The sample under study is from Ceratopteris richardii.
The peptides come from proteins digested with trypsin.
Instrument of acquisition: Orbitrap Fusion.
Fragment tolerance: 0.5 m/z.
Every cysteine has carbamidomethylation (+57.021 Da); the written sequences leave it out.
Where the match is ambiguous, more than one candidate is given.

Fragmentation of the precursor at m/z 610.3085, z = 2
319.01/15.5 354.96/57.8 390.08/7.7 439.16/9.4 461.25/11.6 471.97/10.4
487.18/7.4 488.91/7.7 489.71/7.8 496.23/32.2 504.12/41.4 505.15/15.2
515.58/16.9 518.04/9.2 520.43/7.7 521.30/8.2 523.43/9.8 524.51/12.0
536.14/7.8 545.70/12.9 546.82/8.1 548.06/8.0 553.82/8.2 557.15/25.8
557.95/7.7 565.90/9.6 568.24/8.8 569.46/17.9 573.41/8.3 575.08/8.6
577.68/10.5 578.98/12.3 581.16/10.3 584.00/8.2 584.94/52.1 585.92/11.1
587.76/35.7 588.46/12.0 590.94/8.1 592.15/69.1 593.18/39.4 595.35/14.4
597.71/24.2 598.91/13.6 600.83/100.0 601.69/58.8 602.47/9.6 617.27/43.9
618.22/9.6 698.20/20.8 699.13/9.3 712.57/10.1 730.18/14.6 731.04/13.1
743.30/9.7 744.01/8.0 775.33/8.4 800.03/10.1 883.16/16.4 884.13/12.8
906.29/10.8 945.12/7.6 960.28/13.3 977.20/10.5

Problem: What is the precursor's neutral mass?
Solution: The value is 1218.602 Da, the product of (m/z − 1.00728) and 2.

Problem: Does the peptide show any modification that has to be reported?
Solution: Yes; oxidation on M4.

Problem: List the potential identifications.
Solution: EVNM[Oxidation]IINASGR (99%)

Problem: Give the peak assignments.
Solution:
- 319.01: y(3)
- 390.08: y(4)
- 504.12: y(5)
- 617.27: y(6)
- 730.18: y(7)
- 439.16: y(8)++
- 496.23: y(9)++
- 545.70: y(10)++
- 471.97: b(4)-H2O
- 698.20: b(6)-H2O
- 600.83: p-H2O++
- 505.15: y(5) 13C
- 618.22: y(6) 13C
- 699.13: b(6)-H2O 13C

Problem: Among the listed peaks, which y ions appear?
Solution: y3, y4, y5, y6, y7, y8, y9 and y10.